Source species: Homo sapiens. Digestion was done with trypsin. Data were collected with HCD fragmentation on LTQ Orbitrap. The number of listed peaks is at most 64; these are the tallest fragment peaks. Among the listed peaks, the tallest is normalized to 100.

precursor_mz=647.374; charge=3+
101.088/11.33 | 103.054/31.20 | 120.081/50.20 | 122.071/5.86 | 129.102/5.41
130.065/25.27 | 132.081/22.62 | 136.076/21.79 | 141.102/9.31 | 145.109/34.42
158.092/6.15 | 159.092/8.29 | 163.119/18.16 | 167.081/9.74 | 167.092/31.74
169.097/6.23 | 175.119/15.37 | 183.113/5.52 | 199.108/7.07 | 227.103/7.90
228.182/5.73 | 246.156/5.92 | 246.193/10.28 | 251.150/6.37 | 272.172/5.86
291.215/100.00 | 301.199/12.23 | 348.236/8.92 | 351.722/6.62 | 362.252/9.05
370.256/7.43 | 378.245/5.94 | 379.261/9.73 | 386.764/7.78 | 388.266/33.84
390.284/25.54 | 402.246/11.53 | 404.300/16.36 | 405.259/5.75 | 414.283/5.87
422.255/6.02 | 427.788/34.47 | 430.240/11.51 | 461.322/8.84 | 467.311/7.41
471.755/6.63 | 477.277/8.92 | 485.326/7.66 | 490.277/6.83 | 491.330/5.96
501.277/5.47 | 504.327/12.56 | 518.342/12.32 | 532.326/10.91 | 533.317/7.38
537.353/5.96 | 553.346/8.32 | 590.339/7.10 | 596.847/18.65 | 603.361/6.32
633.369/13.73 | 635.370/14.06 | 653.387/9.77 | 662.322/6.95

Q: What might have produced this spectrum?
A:
- [+144.1021]-LLK[+144.1021]EYQELMNVK[+144.1021] - 0.90

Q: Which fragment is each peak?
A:
| m/z | ion |
|---|---|
| 291.215 | y1 |
| 390.284 | y2 |
| 504.327 | y3 |
| 635.370 | y4 |
| 386.764 | b4++ |
| 532.326 | b6++ |
| 596.847 | b7++ |
| 653.387 | b8++ |
| 378.245 | b4-NH3++ |
| 136.076 | immonium Y |
| 145.109 | intact tag |

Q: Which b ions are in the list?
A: b4, b6, b7 and b8.

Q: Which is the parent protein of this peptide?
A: Keratin, type II cytoskeletal 6A (KRT6A, P02538), residues 444 to 455 (not unique: other genes encoding it, 2).

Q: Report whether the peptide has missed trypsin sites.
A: 1; cleavage was missed after K3.